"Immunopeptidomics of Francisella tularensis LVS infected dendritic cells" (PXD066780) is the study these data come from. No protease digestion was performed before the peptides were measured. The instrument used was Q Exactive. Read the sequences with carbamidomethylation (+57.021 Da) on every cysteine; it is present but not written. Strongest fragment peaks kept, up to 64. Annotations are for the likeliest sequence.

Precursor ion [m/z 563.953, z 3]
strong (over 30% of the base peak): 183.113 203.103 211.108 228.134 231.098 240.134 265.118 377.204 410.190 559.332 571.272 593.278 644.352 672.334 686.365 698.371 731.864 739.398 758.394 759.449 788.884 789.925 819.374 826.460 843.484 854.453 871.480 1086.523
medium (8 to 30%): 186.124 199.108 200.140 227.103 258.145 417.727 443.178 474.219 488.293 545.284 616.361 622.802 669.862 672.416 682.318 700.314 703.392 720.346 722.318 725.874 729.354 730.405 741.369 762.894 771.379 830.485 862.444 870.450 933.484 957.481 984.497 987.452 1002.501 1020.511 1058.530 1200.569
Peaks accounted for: 377.20 y3+; 593.28 y5+; 722.32 y6+; 819.37 y7+; 410.19 y7++; 987.45 y9+; 731.86 y13++; 788.88 y14++; 228.13 b2+; 703.39 b6+; 871.48 b8+; 231.10 y2-H2O+; 211.11 b2-NH3+; 686.37 b6-NH3+; 854.45 b8-NH3+; 200.14 a2+; 843.48 a8+; 443.18 internal PESE; 474.22 internal ESEK; 571.27 internal PESEK; 700.31 internal PESEKE
Likeliest peptide: LNVYRGPAPESEKET (confidence 99%)
Mods: none; Matched intensity: 38%; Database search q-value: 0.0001; Protein: Mast cell carboxypeptidase A (Cpa3, P15089); Location: 269-283; Observed mass: 1688.837 Da